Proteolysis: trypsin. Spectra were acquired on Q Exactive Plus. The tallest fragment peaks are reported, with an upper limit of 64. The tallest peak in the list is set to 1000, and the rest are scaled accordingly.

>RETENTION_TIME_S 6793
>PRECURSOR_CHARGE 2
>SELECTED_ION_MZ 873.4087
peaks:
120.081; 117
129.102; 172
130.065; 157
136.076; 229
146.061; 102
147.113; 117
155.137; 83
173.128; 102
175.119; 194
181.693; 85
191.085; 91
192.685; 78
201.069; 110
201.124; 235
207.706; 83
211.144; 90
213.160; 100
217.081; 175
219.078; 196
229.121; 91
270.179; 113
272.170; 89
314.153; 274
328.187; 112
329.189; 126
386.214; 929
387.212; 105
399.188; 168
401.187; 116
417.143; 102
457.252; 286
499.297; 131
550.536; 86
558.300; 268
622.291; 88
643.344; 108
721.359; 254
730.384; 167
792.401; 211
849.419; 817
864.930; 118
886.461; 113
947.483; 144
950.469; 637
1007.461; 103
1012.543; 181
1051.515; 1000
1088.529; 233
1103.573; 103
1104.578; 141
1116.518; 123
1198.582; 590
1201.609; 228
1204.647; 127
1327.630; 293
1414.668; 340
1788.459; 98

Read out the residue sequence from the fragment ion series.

Given a precursor m/z of 873.4087 and a charge of 2+, the neutral mass equals 1744.803 Da.

y-ion series, C-terminus onward, starting at 19.018 (water plus a proton):
y1 175.119: +156.101 = R
y? 386.214: +211.095 = possibly N + P (order not shown)
y? 457.252: +71.038 = A
y? 558.300: +101.048 = T
y? 721.359: +163.059 = Y
y? 792.401: +71.042 = A
y? 849.419: +57.018 = G
y? 950.469: +101.050 = T
y? 1051.515: +101.046 = T
y? 1198.582: +147.067 = F
y? 1327.630: +129.048 = E
y? 1414.668: +87.038 = S
Delta (MH+ - last y): 331.14 = an unassigned stretch

Together the steps give (331.14 Da)SEFTTGAYTA(211.095 Da)R, with each open stretch written as its mass.

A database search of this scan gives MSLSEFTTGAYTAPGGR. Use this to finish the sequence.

- MSL: calculated 331.157, observed 331.14
- PGG: calculated 211.096, observed 211.095
Calculated mass 1744.809 Da; observed 1744.803 Da.

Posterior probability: 0.99
Peaks accounted for: 175.119 (y_1); 386.214 (y_4); 457.252 (y_5); 558.300 (y_6); 721.359 (y_7); 792.401 (y_8); 849.419 (y_9); 950.469 (y_10); 1051.515 (y_11); 1198.582 (y_12); 1327.630 (y_13); 1414.668 (y_14); 219.078 (b_2); 201.069 (b_2-H2O); 314.153 (b_3-H2O); 401.187 (b_4-H2O); 1007.461 (b_10-H2O); 191.085 (a_2); 173.128 (internal SL-CO); 201.124 (internal SL); 217.081 (internal SE); 120.081 (F immonium); 136.076 (Y immonium)